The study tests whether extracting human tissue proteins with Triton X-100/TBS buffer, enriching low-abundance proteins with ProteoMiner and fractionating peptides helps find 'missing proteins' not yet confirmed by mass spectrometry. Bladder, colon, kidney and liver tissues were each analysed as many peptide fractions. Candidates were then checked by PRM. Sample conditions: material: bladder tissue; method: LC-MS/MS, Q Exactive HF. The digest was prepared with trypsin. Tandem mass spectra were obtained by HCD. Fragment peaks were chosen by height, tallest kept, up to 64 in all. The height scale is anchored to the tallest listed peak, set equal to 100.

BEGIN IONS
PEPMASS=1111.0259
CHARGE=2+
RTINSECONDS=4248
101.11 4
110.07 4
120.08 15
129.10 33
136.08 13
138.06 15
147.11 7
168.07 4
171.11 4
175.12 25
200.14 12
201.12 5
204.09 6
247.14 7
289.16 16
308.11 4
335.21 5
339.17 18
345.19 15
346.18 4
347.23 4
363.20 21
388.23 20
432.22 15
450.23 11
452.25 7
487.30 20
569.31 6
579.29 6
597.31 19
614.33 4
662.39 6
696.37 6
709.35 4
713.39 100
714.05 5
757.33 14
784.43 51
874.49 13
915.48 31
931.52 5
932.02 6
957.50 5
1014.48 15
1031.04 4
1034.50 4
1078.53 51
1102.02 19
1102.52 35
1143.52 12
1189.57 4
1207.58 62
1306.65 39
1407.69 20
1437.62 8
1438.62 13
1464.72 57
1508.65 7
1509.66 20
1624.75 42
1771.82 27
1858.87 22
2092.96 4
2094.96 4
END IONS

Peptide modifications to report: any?
Yes, it is modified: carbamidomethylation on C6.

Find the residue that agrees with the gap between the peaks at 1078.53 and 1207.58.
That is a gap of 129.05, so it matches glutamate (E) (residue mass 129.04).

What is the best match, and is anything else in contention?
KAYSFC(cam)GTVEYMAPEVVNR
Est. probability: 99%
Runners-up: none found

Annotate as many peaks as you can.
- y1, 175.12
- y2, 289.16
- y3, 388.23
- y4, 487.30
- y6, 713.39
- y7, 784.43
- y8, 915.48
- y9, 1078.53
- y10, 1207.58
- y11, 1306.65
- y12, 1407.69
- y13, 1464.72
- y14, 1624.75
- y15, 1771.82
- y18, 2092.96
- b2, 200.14
- b3, 363.20
- b4, 450.23
- b5, 597.31
- b6, 757.33
- b9, 1014.48
- b10, 1143.52
- b12, 1437.62
- b13, 1508.65
- y6-NH3, 696.37
- y10-H2O, 1189.57
- b3-H2O, 345.19
- b3-NH3, 346.18
- b4-H2O, 432.22
- b5-H2O, 579.29
- a1, 101.11
- a3, 335.21
- a5, 569.31
- precursor-H2O 2+, 1102.02
- precursor-NH3 2+, 1102.52
- int(TV), 201.12
- int(FC(cam)), 308.11
- imm(F), 120.08
- imm(Y), 136.08
- b12 M+1, 1438.62

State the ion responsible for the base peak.
Assignment for m/z 713.39: y6, i.e. the last 6 residues (PEVVNR), charge 1+.

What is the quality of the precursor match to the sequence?
Since the calculated m/z is 1111.0245, the error works out to +1.3 ppm.